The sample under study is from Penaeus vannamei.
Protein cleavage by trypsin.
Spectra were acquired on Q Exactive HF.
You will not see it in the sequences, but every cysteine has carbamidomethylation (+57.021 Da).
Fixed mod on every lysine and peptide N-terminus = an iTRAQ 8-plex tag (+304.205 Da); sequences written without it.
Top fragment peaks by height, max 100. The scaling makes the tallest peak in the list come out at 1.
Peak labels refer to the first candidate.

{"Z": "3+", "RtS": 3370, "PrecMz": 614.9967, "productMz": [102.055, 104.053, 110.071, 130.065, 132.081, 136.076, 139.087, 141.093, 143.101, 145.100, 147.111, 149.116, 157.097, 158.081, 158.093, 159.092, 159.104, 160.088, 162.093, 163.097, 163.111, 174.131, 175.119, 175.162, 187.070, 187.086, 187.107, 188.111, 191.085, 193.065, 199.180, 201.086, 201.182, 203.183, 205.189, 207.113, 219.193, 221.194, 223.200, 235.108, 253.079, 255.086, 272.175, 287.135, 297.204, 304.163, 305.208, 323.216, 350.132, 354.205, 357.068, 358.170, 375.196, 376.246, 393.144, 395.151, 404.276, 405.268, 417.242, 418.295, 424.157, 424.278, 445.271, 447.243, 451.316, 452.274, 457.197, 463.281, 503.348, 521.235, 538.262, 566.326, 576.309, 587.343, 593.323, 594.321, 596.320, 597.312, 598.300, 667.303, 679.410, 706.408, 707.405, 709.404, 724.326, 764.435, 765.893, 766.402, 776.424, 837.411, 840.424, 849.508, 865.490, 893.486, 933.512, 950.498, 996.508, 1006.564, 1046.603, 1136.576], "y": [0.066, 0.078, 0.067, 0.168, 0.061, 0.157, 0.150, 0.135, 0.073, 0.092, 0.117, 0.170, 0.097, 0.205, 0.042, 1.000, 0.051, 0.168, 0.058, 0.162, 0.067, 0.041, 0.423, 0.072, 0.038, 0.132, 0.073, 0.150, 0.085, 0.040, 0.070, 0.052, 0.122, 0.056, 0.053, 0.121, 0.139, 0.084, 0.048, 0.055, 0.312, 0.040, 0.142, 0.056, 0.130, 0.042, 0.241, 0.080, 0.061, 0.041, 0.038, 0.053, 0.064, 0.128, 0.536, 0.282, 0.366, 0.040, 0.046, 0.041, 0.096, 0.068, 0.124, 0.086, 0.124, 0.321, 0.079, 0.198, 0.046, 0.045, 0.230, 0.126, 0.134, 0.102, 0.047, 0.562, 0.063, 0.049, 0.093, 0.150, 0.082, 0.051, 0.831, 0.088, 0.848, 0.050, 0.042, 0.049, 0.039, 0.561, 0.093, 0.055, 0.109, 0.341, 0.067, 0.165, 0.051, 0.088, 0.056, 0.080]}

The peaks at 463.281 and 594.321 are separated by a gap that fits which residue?
The step is 131.040; methionine (M) has residue mass 131.040 and matches it.

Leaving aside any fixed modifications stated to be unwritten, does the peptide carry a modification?
No modifications to list.

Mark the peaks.
175.119: y1 +R, 304.163: y2 +E, 375.196: y3 +A, 538.262: y4 +Y, 667.303: y5 +E, 724.326: y6 +G, 837.411: y7 +I, 950.498: y8 +I, 1136.576: y9 +W, 376.246: b1 +A, 463.281: b2 +S, 594.321: b3 +M, 707.405: b4 +I, 893.486: b5 +W, 1006.564: b6 +I, 158.093: y1-NH3, 287.135: y2-NH3, 358.170: y3-NH3, 521.235: y4-NH3, 445.271: b2-H2O, 576.309: b3-H2O, 566.326: a3, 679.410: a4, 865.490: a5, 187.070: internal GE, 201.086: internal AE, 207.113: internal YA-CO, 235.108: internal YA, 350.132: internal GEY, 102.055: imm E, 104.053: imm M, 136.076: imm Y, 159.092: imm W

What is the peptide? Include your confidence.
ASMIWIIGEYAER
ID confidence: very strong

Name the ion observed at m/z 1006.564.
m/z 1006.564 corresponds to b6, i.e. the first 6 residues (ASMIWI), charge 1+.

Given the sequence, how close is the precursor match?
Calc. m/z 614.9957, error +1.6 ppm.

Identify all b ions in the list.
b1, b2, b3, b4, b5 and b6.

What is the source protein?
AP complex subunit beta (C7M84_024422, A0A3R7PTT3), residues 447 to 459.